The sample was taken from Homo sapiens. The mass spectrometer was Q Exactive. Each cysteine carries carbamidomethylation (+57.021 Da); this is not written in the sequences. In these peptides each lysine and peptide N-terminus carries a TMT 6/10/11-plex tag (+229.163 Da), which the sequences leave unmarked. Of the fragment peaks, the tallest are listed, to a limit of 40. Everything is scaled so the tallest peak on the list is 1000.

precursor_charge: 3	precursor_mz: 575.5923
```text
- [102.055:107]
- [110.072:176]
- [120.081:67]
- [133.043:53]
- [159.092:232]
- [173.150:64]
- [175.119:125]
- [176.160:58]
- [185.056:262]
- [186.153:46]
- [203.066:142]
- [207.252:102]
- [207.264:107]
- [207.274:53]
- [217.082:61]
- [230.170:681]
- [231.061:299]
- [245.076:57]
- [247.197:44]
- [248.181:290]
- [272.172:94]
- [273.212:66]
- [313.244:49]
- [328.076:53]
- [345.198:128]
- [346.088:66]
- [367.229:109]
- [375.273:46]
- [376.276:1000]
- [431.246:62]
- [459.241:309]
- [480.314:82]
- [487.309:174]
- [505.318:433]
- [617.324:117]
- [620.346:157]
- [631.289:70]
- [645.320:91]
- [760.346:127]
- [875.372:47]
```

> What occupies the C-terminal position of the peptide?
K (lysine).

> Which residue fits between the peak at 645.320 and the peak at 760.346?
Gap 115.026: aspartate (D), residue mass 115.027.

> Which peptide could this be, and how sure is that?
DNWDDDDDEK
ID confidence: high, 99%

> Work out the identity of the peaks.
y1 376.276; intact tag 230.170; y2 505.318; b2 459.241; int. DD 231.061; imm W 159.092; y2-H2O 487.309; y3 620.346; int. DD-CO 203.066; b1 345.198; b4 760.346; a3 617.324; imm E 102.055; b3 645.320; int. DDD 346.088; a2 431.246; int. DE-CO 217.082; int. DE 245.076; b5 875.372